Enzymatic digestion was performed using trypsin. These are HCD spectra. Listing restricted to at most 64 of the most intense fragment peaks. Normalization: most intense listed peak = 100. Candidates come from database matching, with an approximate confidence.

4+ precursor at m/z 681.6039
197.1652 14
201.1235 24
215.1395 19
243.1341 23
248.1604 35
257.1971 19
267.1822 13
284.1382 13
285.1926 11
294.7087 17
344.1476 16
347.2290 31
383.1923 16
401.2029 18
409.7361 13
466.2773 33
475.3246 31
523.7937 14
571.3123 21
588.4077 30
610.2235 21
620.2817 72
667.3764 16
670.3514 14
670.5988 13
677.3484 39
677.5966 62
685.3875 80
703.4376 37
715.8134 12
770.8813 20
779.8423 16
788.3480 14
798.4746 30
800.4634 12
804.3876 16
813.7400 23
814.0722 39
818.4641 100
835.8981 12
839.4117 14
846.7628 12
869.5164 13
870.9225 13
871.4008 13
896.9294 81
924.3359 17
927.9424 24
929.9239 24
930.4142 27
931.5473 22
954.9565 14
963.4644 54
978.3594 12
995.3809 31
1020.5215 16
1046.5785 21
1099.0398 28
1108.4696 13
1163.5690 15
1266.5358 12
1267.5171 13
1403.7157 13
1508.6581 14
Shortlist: {"(+57.02)-KVLESAIANAEHNDGADIDDLKVTK": 0.50, "K(+57.02)VLESAIANAEHNDGADIDDLKVTK": 0.35, "something else": 0.15}
Positional isomers that this scan does not fully resolve.
Precursor neutral mass: 2722.386 Da
Matched peaks (top candidate): 248.16 [y2 +TK], 347.23 [y3 +V], 475.32 [y4 +K], 588.41 [y5 +L], 294.71 [y5++], 703.44 [y6 +D], 818.46 [y7 +D], 409.74 [y7++], 931.55 [y8 +I], 466.28 [y8++], 1046.58 [y9 +D], 523.79 [y9++], 1403.72 [y13], 770.88 [y14++ +H], 870.92 [y16++ +AE], 927.94 [y17++ +N], 963.46 [y18++ +A], 1099.04 [y21++ +SAI], 1163.57 [y22++ +E], 813.74 [y23+++ +L], 846.76 [y24+++ +V], 285.19 [b2 +(+57.02)-KV], 685.39 [b6], 798.47 [b7 +I], 869.52 [b8 +A], 839.41 [b16++], 896.93 [b17++ +D], 800.46 [y7-H2O], 954.96 [y18-NH3++], 267.18 [b2-H2O], 667.38 [b6-H2O], 257.20 [a2], 677.35 [precursor-NH3++++], 201.12 [int VT], 215.14 [int LE-CO], 243.13 [int LE], 344.15 [int DID], 401.20 [int LESA], 677.60 [precursor-NH3++++ 13C], 814.07 [y23+++ 13C]